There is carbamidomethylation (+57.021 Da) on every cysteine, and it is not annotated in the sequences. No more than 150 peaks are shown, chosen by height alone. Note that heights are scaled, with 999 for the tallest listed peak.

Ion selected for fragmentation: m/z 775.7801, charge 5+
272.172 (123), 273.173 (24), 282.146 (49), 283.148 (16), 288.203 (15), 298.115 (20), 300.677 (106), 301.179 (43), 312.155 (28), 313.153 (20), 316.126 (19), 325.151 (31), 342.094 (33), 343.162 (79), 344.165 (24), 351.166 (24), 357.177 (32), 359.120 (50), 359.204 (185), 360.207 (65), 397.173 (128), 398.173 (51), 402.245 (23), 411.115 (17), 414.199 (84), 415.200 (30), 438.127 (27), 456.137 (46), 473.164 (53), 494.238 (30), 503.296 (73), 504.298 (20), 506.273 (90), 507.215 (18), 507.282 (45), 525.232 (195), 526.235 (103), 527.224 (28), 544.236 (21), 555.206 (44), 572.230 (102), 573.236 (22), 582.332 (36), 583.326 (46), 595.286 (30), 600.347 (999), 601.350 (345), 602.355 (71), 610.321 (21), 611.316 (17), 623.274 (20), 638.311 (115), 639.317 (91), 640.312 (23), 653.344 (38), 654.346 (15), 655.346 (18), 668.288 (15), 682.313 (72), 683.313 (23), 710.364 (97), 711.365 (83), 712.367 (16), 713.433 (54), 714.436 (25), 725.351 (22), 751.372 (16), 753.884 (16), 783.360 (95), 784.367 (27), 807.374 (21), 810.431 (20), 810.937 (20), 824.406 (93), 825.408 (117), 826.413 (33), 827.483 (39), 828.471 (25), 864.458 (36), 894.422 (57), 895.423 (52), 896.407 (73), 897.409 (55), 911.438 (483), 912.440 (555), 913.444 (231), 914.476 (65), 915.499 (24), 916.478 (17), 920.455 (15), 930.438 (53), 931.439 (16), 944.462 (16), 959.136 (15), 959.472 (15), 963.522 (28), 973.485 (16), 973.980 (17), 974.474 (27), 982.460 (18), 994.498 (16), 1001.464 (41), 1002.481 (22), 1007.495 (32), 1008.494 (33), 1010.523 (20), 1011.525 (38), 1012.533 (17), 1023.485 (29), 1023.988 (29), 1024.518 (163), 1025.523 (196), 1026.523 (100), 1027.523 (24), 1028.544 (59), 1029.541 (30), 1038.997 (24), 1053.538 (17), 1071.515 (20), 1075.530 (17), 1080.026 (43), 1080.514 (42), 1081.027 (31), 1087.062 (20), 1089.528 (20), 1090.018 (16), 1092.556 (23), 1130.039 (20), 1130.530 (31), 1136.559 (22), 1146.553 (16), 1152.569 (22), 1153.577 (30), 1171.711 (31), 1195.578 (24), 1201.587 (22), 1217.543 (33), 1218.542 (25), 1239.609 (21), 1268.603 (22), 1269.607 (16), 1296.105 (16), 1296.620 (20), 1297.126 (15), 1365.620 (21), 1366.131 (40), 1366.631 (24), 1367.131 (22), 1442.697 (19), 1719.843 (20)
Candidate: DNENVINEFSSELEKHQLYIDETVNSNIPTNLR
Probability: 0.90
Elemental formula: C166H260N46O61
Theoretical neutral mass: 3873.8657 Da
Precursor mass error: -0.4 ppm
Measured neutral mass: 3873.864 Da
Peak annotations: 288.203 (y2), 402.245 (y3), 503.296 (y4), 600.347 (y5), 300.677 (y5(2+)), 713.433 (y6), 827.483 (y7), 1028.544 (y9), 359.120 (b3), 473.164 (b4), 572.230 (b5), 582.332 (y5-H2O), 583.326 (y5-NH3), 1011.525 (y9-NH3), 506.273 (y9-NH3(2+)), 342.094 (b3-NH3), 456.137 (b4-NH3), 555.206 (b5-NH3), 668.288 (b6-NH3), 1365.620 (b23-H2O(2+)), 1366.131 (b23-NH3(2+)), 544.236 (a5), 298.115 (internal NSN-H2O), 313.153 (internal PTN), 316.126 (internal NSN), 325.151 (internal ENV-H2O), 343.162 (internal ENV), 357.177 (internal INE), 301.179 (y5(2+) iso1), 344.165 (internal ENV iso1), 504.298 (y4 iso1), 573.236 (b5 iso1), 601.350 (y5 iso1), 602.355 (y5 iso2), 714.436 (y6 iso1), 1012.533 (y9-NH3 iso1), 1029.541 (y9 iso1), 1366.631 (b23-NH3(2+) iso1), 1367.131 (b23-NH3(2+) iso2)

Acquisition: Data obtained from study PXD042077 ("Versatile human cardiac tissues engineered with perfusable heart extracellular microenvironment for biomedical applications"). Sample: Sus scrofa domesticus. Porcine hearts decellularized and processed to ECM hydrogel; bottom-up proteomics digestion; LC-MS/MS on Q Exactive HF. Conditions of this sample: material: decellularized heart extracellular matrix hydrogel. The protease used was trypsin. Note that the data were acquired on Q Exactive HF with HCD fragmentation.